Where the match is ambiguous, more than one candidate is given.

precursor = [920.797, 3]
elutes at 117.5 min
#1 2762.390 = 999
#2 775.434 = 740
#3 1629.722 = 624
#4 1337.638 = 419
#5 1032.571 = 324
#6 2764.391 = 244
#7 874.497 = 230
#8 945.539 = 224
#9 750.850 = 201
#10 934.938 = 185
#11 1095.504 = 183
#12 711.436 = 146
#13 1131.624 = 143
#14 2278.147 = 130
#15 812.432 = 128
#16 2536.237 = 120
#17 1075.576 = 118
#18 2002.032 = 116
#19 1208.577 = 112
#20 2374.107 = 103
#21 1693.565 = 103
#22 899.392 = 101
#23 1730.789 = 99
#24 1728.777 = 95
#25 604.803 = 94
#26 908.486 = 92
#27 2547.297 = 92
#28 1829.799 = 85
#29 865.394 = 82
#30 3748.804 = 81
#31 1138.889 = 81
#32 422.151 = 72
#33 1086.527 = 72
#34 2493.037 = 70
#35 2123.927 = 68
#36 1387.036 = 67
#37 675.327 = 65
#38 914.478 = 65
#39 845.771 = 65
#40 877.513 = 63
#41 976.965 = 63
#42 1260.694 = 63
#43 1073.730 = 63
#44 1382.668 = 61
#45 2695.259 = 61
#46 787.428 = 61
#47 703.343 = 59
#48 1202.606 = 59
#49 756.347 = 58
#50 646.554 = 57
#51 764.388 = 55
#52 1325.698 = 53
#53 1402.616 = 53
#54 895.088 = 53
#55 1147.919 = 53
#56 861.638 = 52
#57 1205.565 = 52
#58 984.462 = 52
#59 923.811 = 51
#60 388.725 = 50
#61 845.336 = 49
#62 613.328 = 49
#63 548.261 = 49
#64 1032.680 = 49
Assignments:
y7	775.434
y8 +V	874.497
y9 +A	945.539
y10 +S	1032.571
y11 +V	1131.624
y12 +E	1260.694
b10	1095.504
b10²⁺	548.261
b11 +I	1208.577
b11²⁺	604.803
b12 +E	1337.638
b13²⁺ +Y	750.850
b14 +E	1629.722
b15 +V	1728.777
y7-CH4SO	711.436
b17-H2O²⁺	934.938
b18-H2O²⁺	984.462
Match: VDIDDHTDLAIEYEVSAVPTVLAM[Oxidation]K
Certainty: fairly confident
Other contenders: -
Formula: C121H194N28O43S
Calculated mass: 2759.3575 Da
Explained intensity: 46%
Protein match: Thioredoxin, mitochondrial (TXN2, Q99757)
Position in protein: 116-140
Order taken from the database: V1-A10, P19-K25

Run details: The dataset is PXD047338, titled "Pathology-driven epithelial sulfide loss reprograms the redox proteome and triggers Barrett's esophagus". Taxonomy: Homo sapiens. Recorded for this sample: material: esophageal biopsy. The proteins underwent trypsin digestion. Source instrument: timsTOF Pro 2.